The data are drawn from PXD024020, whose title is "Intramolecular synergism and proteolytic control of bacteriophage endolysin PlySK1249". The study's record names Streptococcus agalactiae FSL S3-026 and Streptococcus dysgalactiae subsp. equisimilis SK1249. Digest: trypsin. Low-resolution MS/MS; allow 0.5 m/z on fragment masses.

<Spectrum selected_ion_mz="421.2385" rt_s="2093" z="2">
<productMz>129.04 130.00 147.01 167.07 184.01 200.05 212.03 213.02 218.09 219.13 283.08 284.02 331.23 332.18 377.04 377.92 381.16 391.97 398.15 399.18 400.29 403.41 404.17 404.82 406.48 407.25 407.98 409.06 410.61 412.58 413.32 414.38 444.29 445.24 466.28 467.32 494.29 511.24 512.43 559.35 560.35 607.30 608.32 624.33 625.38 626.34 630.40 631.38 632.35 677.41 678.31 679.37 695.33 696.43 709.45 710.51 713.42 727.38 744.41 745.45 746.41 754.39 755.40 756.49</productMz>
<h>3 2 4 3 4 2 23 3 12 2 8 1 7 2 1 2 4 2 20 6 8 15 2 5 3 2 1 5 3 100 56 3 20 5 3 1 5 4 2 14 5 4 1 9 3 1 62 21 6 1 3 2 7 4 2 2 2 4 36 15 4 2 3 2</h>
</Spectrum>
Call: PNADIIAK, probability 0.90
Mass error: -9.6 ppm; Bonds covered: 7 of 7; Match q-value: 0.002; Cleavage: one end was not made by the enzyme; Order not shown by the fragments: none
Interpreted peaks: 129.04: y1-H2O | 147.01: y1 | 184.01: a2 | 212.03: b2 | 218.09: y2 | 283.08: b3 | 331.23: y3 | 381.16: b4-NH3 | 398.15: b4 | 399.18: b4 13C | 412.58: precursor-H2O^2 | 444.29: y4 | 445.24: y4 13C | 494.29: b5-NH3 | 511.24: b5 | 512.43: b5 13C | 559.35: y5 | 560.35: y5 13C | 607.30: b6-NH3 | 608.32: b6-NH3 13C | 624.33: b6 | 625.38: b6 13C | 630.40: y6 | 631.38: y6 13C | 678.31: b7-NH3 | 679.37: b7-NH3 13C | 695.33: b7 | 727.38: y7-NH3 | 744.41: y7 | 745.45: y7 13C